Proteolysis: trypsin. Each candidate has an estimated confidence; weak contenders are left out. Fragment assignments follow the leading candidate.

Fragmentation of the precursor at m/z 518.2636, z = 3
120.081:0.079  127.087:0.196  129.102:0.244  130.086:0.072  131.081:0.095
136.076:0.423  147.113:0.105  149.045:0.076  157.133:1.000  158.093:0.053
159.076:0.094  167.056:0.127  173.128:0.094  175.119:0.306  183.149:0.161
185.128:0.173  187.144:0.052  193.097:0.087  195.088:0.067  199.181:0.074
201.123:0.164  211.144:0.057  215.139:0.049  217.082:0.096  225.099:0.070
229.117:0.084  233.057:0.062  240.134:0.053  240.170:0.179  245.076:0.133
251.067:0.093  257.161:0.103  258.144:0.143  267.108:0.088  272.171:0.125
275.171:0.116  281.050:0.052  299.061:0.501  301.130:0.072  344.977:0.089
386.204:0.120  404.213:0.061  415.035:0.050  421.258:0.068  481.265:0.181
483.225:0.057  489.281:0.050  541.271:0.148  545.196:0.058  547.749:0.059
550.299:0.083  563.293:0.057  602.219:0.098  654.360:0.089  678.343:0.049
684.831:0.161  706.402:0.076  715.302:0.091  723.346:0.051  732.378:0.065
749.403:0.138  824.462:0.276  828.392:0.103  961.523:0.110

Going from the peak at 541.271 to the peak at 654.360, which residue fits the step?
The distance between the peaks is 113.089, which fits the residue mass of leucine or isoleucine (L/I), 113.084.

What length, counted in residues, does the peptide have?
It has 13 residues.

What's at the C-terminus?
The residue is lysine (K).

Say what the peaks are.
129.102 y1-18, 130.086 y1-17, 136.076 imm Y, 147.113 y1, 157.133 a2, 185.128 b2, 257.161 y2-18, 258.144 y2-17, 275.171 y2, 386.204 y3-18, 404.213 y3, 421.258 int(HGIL), 481.265 y8^2, 541.271 y4, 545.196 int(DEYH), 654.360 y5, 684.831 y11^2, 824.462 y7, 961.523 y8

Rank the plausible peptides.
ALDEYHGILHEQK, 0.99

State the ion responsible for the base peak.
For m/z 157.133, the assignment is a2: the first 2 residues (AL), charge 1+, minus CO.